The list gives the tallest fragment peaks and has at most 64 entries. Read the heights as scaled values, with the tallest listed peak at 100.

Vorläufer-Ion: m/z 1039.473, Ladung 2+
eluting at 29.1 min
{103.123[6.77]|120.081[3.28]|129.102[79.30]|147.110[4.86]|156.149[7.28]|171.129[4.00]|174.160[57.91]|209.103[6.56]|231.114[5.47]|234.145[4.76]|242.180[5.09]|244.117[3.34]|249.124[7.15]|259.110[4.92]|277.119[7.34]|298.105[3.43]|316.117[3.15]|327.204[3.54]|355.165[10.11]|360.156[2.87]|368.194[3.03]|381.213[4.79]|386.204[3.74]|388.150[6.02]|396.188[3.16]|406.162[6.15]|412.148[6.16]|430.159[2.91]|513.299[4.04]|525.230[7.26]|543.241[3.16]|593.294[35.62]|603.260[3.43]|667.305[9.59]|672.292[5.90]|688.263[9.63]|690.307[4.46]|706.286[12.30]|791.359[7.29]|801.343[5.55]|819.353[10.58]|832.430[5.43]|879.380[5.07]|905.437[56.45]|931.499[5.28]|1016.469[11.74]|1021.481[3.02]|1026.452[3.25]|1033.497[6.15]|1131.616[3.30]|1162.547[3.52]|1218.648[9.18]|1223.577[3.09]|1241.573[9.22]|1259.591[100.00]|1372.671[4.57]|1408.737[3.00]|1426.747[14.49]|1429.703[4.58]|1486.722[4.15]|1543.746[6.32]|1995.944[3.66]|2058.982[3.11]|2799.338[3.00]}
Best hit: EFEEGGGLPEQPTNPDFSK - very high, 99%
Ion assignments: 120.08 -> F immonium; 129.10 -> y1-H2O; 234.15 -> y2; 249.12 -> a2; 259.11 -> b2-H2O; 277.12 -> b2; 355.17 -> internal PEQ; 360.16 -> internal PDF; 381.21 -> y3; 388.15 -> b3-H2O; 406.16 -> b3; 525.23 -> internal PTNPD; 593.29 -> y5; 667.31 -> internal PEQPTN; 688.26 -> b7-H2O; 690.31 -> y6-NH3; 791.36 -> y7-NH3; 801.34 -> b8-H2O; 819.35 -> b8; 905.44 -> y8; 1016.47 -> y9-NH3; 1033.50 -> y9; 1162.55 -> y10; 1241.57 -> y11-H2O; 1259.59 -> y11; 1372.67 -> y12; 1429.70 -> y13; 1486.72 -> y14; 1543.75 -> y15

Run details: Protease: trypsin.